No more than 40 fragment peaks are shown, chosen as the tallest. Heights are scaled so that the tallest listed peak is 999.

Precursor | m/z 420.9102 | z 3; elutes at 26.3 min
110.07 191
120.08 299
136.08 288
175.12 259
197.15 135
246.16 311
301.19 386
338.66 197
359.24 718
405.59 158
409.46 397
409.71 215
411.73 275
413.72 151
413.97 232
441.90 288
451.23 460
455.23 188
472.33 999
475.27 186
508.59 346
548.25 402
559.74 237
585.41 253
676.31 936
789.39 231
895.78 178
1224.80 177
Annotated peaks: 175.12 -> y1, 246.16 -> y2, 359.24 -> y3, 472.33 -> y4, 585.41 -> y5, 548.25 -> b4, 676.31 -> b5, 338.66 -> b5²⁺, 789.39 -> b6, 120.08 -> Imm-F
Call: DRFEQILIAR
Probability: 99%
PTMs: none; Theoretical neutral mass: 1259.6986 Da; Matched intensity: 51%; Backbone bonds with an ion: 6 of 9; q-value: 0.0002

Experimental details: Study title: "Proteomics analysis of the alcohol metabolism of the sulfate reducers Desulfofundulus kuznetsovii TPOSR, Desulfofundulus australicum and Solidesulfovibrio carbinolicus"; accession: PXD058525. Proteolysis was carried out with trypsin. The peptide ions were fragmented by HCD; the mass spectrometer was Orbitrap Exploris 480.